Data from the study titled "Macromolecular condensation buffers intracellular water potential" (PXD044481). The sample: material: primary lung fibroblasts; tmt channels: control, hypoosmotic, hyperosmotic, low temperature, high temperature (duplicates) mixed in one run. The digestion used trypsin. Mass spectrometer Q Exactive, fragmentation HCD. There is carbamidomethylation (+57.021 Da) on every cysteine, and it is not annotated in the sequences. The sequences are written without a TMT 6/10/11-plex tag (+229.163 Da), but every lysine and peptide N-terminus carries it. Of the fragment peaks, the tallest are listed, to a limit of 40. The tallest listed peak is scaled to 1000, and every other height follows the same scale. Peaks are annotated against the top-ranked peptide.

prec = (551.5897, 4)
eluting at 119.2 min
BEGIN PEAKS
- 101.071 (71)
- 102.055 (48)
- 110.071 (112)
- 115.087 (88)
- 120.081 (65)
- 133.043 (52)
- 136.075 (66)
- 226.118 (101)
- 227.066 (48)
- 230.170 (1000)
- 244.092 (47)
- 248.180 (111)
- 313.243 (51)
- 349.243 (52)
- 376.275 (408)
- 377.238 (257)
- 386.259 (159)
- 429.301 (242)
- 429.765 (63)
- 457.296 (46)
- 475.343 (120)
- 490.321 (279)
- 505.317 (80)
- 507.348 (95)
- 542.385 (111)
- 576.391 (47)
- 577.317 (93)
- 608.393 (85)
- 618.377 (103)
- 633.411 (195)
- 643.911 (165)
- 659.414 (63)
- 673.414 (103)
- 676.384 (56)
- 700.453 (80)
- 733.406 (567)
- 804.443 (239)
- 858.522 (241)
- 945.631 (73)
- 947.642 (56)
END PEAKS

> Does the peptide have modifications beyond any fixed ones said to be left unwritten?
No, none to report.

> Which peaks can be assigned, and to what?
230.17 whole tag | 733.41 b4 | 376.28 y1 | 490.32 b2 | 377.24 b1 | 429.30 int AK | 858.52 y6 | 804.44 b5 | 633.41 y4 | 643.91 y8++ | 475.34 y2 | 542.39 int LAK | 673.41 b8++ | 618.38 b3 | 226.12 int PQ | 608.39 y7++ | 700.45 y9++ | 101.07 imm. Q | 120.08 imm. F | 429.77 y6++ | 349.24 a1 | 244.09 int QD | 576.39 y3

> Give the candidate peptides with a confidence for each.
FLQDALAKPQGTVK - very high

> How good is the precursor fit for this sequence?
A theoretical m/z of 551.5909 puts the error at -2.2 ppm.